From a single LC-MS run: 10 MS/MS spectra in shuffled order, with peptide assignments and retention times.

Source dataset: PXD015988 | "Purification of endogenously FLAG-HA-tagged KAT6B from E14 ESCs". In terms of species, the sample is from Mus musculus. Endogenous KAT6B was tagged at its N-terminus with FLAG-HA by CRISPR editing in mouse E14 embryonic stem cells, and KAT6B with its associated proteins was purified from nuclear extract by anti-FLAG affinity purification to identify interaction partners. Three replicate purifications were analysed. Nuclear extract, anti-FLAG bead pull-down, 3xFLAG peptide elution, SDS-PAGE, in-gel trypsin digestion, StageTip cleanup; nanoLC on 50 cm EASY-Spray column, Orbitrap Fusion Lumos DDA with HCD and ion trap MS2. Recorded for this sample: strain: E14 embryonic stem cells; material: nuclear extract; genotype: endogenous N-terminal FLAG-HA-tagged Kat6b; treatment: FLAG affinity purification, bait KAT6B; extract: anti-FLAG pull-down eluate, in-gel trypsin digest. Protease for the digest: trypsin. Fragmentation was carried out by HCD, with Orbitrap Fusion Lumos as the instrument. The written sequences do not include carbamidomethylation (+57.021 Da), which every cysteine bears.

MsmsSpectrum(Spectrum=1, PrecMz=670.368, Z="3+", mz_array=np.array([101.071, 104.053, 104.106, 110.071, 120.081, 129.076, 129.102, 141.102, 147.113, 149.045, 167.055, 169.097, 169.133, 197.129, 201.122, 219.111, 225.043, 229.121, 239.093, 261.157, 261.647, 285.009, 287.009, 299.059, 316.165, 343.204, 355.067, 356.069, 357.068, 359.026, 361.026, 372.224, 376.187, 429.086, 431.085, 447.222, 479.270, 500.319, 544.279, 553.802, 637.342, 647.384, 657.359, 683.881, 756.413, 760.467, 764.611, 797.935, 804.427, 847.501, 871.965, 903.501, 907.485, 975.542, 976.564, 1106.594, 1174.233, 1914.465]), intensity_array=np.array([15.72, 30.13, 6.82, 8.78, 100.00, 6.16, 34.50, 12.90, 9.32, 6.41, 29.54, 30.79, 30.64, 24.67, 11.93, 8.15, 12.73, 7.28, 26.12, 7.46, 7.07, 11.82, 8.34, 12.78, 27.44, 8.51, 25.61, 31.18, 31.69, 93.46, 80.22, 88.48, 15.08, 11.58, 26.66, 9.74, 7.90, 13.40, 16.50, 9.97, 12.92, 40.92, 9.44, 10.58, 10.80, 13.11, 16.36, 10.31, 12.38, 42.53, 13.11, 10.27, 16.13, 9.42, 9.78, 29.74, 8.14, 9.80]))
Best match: VPAFLDLFMQSLFKPGAK (99%)
Peak labels: immonium Q (101.071); immonium M (104.053); immonium F (120.081); y1-H2O (129.102); y1 (147.113); a2 (169.133); b2 (197.129); y2-NH3 (201.122); internal-PAF (316.165); y4 (372.224); internal-FLD (376.187); internal-AFLD (447.222); y5 (500.319); internal-PAFLD (544.279); y10++ (553.802); y17+++ (637.342); y6 (647.384); internal-PAFLDL (657.359); y12++ (683.881); y7 (760.467); y14++ (797.935); y8 (847.501); b8 (903.501); y10 (1106.594)
Elution time: 143.9 minutes

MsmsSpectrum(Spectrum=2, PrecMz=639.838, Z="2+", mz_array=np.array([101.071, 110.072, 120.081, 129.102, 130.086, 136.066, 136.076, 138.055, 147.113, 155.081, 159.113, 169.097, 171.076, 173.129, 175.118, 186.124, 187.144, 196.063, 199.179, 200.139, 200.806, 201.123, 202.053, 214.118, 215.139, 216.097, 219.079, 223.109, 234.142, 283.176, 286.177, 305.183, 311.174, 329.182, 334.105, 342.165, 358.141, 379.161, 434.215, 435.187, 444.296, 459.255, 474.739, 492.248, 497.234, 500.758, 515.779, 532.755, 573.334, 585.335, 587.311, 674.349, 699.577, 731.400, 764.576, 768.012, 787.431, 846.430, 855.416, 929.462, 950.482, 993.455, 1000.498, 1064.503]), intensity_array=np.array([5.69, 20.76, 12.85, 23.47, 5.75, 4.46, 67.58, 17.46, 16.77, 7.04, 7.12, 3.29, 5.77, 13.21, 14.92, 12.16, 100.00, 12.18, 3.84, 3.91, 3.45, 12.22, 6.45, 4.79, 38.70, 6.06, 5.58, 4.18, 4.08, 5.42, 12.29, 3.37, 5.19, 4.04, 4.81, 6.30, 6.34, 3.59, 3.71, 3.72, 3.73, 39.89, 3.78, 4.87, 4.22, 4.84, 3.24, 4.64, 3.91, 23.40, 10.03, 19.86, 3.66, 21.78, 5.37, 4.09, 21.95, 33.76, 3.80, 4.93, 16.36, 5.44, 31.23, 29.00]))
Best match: AGSLYLSGAPGTGK (99%)
Peak labels: a2 (101.071); y1-H2O (129.102); y1-NH3 (130.086); immonium Y (136.076); y1 (147.113); y2-H2O (186.124); b3 (216.097); y3 (305.183); b4-H2O (311.174); b4 (329.182); y5 (459.255); b5 (492.248); y7 (587.311); y8 (674.349); y9 (787.431); y10 (950.482)
Elution time: 64.5 minutes

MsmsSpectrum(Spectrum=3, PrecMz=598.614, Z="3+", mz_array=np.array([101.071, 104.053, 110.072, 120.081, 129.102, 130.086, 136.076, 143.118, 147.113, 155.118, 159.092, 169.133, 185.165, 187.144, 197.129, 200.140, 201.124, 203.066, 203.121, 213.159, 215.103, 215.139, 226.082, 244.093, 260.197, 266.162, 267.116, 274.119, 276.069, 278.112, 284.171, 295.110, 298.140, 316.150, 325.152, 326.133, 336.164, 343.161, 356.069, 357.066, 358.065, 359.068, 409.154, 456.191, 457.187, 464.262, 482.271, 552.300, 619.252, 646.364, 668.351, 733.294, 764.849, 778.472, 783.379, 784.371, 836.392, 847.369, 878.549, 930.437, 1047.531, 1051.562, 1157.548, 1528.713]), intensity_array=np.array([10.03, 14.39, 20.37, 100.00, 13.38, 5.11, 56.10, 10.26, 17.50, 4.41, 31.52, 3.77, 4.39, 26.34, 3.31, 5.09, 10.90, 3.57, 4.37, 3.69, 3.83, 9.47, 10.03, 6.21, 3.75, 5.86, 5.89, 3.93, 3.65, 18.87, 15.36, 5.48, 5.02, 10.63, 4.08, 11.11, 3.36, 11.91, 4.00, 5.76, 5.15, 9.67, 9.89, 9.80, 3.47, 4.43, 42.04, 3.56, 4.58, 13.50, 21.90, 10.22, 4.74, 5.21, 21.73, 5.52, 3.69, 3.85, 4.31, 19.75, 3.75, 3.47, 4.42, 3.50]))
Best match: QDVMYNLFDWPTHK (99%)
Peak labels: a1 (101.071); immonium M (104.053); immonium H (110.072); immonium F (120.081); y1-H2O (129.102); y1-NH3 (130.086); immonium Y (136.076); y1 (147.113); immonium W (159.092); internal-DV (215.103); b2-H2O (226.082); b2 (244.093); y2-H2O (266.162); internal-MY-CO (267.116); internal-YN (278.112); y2 (284.171); internal-MY (295.110); b3-H2O (325.152); b3-NH3 (326.133); internal-PTH (336.164); b3 (343.161); internal-MYN (409.154); b4-H2O (456.191); y4-H2O (464.262); y4 (482.271); b5-H2O (619.252); y5 (668.351); b6-H2O (733.294); y6 (783.379); b7-NH3 (847.369); y7 (930.437)
Elution time: 108.5 minutes

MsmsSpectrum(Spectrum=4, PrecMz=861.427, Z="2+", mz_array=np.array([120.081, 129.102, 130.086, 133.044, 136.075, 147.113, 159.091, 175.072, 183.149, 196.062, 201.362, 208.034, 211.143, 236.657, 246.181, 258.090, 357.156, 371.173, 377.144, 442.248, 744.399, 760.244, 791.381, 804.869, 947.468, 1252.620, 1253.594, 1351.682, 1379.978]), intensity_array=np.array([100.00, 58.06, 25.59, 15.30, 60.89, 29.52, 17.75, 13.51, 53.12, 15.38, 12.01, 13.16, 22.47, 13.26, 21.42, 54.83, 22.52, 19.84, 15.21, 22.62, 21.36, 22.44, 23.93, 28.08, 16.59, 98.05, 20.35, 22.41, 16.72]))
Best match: LPCVSFAGVDSLDDVK (99%)
Peak labels: immonium F (120.081); y1-H2O (129.102); y1-NH3 (130.086); immonium C(cam) (133.044); y1 (147.113); a2 (183.149); b2 (211.143); y2 (246.181); internal-PC (258.090); internal-PCV (357.156); b3 (371.173); y7 (791.381); y15++ (804.869); y9 (947.468); y12 (1252.620); y13 (1351.682)
Elution time: 107.7 minutes

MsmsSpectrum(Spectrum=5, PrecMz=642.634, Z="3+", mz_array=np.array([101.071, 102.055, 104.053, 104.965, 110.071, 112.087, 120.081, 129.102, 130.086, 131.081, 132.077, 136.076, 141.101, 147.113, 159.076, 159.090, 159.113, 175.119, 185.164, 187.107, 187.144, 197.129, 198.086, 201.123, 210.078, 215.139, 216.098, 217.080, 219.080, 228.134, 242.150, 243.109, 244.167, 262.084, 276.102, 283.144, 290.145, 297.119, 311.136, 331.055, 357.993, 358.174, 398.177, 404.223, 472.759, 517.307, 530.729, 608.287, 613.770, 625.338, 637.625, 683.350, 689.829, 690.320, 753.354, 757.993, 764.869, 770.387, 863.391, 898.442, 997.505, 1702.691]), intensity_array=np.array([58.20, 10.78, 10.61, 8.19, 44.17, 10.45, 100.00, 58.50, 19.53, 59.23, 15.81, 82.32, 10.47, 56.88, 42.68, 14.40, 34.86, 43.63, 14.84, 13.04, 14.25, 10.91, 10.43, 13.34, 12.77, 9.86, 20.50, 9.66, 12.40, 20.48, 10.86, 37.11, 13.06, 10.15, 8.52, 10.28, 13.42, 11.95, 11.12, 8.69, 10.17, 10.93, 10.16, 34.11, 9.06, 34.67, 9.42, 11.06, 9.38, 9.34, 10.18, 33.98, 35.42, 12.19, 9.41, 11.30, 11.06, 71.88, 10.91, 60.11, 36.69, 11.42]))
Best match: SANQFYSMVQSANSHVR (99%)
Peak labels: immonium Q (101.071); immonium M (104.053); immonium H (110.071); immonium R-NH3 (112.087); immonium F (120.081); a2 (131.081); immonium Y (136.076); b2 (159.076); y1 (175.119); internal-QS-H2O (198.086); internal-QS (216.098); internal-SM (219.080); internal-VQ (228.134); internal-NQ (243.109); internal-FY-CO (283.144); internal-FY (311.136); y11++ (608.287); y6 (683.350); y12++ (689.829); y7-NH3 (753.354); y7 (770.387); y8 (898.442); y9 (997.505)
Elution time: 76.0 minutes

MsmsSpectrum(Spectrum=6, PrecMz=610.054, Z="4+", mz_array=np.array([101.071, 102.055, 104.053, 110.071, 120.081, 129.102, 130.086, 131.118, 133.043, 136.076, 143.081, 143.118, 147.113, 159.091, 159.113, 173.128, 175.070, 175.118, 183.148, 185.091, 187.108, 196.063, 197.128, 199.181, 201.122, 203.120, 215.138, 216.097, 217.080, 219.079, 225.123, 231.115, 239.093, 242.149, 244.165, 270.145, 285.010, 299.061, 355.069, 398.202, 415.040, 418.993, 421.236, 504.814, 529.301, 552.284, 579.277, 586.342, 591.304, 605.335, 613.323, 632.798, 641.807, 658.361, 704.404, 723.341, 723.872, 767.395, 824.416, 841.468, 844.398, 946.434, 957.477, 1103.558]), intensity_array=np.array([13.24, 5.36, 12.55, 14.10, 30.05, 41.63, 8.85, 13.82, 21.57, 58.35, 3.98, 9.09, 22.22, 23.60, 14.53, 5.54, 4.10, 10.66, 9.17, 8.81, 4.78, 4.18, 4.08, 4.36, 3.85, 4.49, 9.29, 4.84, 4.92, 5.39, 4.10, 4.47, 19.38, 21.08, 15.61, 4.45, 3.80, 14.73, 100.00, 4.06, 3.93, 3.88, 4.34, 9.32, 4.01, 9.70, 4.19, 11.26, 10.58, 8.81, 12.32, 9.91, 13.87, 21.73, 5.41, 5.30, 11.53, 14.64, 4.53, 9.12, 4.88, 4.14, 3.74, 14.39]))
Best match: LQSSLTCNSMVLFDHVGCLKK (99%)
Peak labels: immonium Q (101.071); immonium M (104.053); immonium H (110.071); immonium F (120.081); y1-H2O (129.102); y1-NH3 (130.086); immonium C(cam) (133.043); y1 (147.113); b2-NH3 (225.123); b2 (242.149); b4-H2O (398.202); y7++ (421.236); b5 (529.301); y9++ (552.284); y5 (605.335); b6-NH3 (613.323); y11++ (658.361); y6 (704.404); y12++ (723.872); y13++ (767.395); y14++ (824.416); y7 (841.468); y16-NH3++ (946.434); y9 (1103.558)
Elution time: 88.3 minutes

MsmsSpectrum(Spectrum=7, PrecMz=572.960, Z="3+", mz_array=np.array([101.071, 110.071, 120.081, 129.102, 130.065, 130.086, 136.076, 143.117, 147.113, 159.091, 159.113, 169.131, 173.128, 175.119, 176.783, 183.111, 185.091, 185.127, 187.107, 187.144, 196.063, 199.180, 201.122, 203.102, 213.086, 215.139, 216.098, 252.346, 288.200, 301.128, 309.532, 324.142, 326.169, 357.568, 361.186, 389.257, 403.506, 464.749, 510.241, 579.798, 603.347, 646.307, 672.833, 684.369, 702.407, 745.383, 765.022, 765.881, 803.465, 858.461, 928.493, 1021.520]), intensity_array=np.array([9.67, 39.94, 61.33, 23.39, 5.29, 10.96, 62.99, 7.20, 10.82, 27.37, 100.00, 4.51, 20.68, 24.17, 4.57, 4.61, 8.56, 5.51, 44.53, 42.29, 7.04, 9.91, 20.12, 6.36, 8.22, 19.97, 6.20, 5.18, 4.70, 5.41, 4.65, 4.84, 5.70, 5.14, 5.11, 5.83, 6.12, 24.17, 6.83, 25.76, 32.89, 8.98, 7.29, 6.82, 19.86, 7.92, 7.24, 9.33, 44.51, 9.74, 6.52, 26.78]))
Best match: SVVSWHYLVNEIDR (99%)
Peak labels: immonium H (110.071); immonium Y (136.076); immonium W (159.091); a2 (159.113); y1 (175.119); b2 (187.107); internal-HY (301.128); internal-WH (324.142); internal-VSWH (510.241); y9++ (579.798); y5 (646.307); y10++ (672.833); y6 (745.383); y12++ (765.881); y7 (858.461); y8 (1021.520)
Elution time: 97.1 minutes

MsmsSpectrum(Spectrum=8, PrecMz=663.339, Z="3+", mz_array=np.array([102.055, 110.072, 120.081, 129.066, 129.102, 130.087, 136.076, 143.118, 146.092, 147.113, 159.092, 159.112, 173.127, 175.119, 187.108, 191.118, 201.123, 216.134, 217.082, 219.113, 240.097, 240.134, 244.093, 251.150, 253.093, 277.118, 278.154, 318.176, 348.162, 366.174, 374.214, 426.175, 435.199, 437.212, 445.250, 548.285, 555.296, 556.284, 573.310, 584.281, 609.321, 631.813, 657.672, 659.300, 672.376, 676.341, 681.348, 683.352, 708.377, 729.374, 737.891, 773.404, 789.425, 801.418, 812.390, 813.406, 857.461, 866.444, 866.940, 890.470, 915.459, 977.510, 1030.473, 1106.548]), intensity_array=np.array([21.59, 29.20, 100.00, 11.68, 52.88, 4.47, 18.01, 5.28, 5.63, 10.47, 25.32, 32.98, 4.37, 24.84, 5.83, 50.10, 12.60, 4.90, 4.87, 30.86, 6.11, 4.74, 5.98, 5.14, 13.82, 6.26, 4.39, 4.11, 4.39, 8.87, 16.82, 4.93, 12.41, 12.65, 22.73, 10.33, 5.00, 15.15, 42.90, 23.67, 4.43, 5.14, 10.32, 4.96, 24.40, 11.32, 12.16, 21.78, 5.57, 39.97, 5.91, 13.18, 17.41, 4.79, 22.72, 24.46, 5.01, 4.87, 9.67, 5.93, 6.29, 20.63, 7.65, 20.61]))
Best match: QQWALVEFEKPVTCPR (99%)
Peak labels: immonium E (102.055); immonium F (120.081); immonium W (159.092); y1 (175.119); b2-NH3 (240.097); b3-NH3 (426.175); b5-H2O (609.321); y10++ (631.813); p-NH3+++ (657.672); y11++ (681.348); b6-H2O (708.377); y6 (729.374); y12++ (737.891); y13++ (773.404); y7 (857.461); y14++ (866.444); y14++ M+1 (866.940)
Elution time: 90.1 minutes

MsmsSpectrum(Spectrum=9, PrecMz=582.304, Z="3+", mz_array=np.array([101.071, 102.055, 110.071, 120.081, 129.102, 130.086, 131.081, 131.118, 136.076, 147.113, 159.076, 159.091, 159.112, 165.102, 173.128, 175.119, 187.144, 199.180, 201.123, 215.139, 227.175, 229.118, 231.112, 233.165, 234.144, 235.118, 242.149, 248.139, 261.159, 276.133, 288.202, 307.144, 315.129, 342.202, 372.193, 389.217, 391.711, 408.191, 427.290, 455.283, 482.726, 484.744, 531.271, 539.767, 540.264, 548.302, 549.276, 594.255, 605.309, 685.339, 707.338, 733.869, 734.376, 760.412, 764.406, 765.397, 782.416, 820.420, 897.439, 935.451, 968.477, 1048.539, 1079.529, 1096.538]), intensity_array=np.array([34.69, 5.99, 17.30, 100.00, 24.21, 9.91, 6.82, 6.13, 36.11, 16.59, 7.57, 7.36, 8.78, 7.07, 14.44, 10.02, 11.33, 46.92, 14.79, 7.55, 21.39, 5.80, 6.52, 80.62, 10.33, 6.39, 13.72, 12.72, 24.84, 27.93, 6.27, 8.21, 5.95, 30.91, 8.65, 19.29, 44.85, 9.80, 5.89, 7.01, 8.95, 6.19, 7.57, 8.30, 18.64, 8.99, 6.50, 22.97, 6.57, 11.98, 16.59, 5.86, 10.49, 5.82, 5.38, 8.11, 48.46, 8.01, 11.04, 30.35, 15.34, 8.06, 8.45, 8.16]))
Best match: LFQFLQADPHNSLSK (99%)
Peak labels: immonium Q (101.071); immonium H (110.071); immonium F (120.081); y1-H2O (129.102); y1-NH3 (130.086); y1 (147.113); internal-SL-CO (173.128); internal-SL (201.123); a2 (233.165); y2 (234.144); internal-PH (235.118); internal-LQ (242.149); internal-FQ-CO (248.139); b2 (261.159); internal-FQ (276.133); internal-QAD (315.129); b3-NH3 (372.193); b3 (389.217); y7++ (391.711); y9++ (484.744); y5-NH3 (531.271); y10-H2O++ (539.767); y10-NH3++ (540.264); y5 (548.302); internal-PHNSL (549.276); y11++ (605.309); y13-H2O++ (733.869); b6-NH3 (760.412); y7-H2O (764.406); y7-NH3 (765.397); y7 (782.416); y8 (897.439); y9 (968.477); y10 (1096.538)
Elution time: 88.4 minutes

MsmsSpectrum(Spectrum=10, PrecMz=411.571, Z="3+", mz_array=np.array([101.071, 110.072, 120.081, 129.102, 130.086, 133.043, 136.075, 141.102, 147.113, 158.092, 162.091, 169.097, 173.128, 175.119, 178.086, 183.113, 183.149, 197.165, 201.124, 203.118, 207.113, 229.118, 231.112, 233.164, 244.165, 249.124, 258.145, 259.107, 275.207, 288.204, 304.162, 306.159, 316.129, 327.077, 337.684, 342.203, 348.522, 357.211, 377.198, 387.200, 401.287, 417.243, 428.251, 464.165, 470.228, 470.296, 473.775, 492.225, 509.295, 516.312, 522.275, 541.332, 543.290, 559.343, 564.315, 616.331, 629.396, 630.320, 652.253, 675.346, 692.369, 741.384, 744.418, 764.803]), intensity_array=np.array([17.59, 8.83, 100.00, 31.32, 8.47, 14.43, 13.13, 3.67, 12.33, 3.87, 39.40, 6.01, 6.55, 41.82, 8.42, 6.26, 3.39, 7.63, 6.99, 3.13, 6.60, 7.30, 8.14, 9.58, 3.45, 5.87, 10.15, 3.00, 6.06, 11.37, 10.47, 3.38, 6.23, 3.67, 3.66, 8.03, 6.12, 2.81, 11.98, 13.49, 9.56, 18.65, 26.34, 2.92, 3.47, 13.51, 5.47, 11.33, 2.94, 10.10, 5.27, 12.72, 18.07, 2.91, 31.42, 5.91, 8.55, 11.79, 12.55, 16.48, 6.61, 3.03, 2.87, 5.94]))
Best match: KEAVIQFLER (99%)
Peak labels: immonium Q (101.071); immonium F (120.081); y1-NH3 (158.092); y1 (175.119); b2 (258.145); y2 (304.162); y5-H2O++ (337.684); y3 (417.243); b4 (428.251); b5 (541.332); y4 (564.315); y5-NH3 (675.346); y5 (692.369)
Elution time: 73.0 minutes